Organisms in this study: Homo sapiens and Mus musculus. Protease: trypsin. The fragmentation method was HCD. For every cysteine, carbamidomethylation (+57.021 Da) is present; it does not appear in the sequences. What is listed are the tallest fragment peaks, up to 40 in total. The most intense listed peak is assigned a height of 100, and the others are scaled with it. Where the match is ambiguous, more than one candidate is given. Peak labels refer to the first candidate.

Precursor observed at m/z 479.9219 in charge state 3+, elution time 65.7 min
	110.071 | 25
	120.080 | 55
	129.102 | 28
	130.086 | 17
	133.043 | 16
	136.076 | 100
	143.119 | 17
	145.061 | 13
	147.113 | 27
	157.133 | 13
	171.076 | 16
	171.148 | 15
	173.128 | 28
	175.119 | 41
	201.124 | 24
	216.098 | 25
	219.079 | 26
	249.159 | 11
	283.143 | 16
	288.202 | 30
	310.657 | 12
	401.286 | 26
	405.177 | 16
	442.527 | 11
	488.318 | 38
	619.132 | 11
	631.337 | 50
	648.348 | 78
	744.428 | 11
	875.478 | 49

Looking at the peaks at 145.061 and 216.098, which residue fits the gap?
Delta = 71.037; match: alanine (A) (residue mass 71.037).

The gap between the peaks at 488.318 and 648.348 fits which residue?
The difference is 160.030, which corresponds to cysteine (C) with carbamidomethylation, residue mass 160.031.

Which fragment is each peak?
* 175.119 = y1 +R
* 288.202 = y2 +L
* 401.286 = y3 +L
* 488.318 = y4 +S
* 648.348 = y5 +C
* 875.478 = y8 +GGI
* 145.061 = b2 +SG
* 216.098 = b3 +A
* 173.128 = SL-CO internal
* 201.124 = SL internal
* 133.043 = immonium C(cam)
* 136.076 = immonium Y

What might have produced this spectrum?
SGAAYIGGICSLLR
P(correct): 99%

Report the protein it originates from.
Disintegrin and metalloproteinase domain-containing protein 22 (Adam22, Q9R1V6, Mus musculus), residues 338 to 351.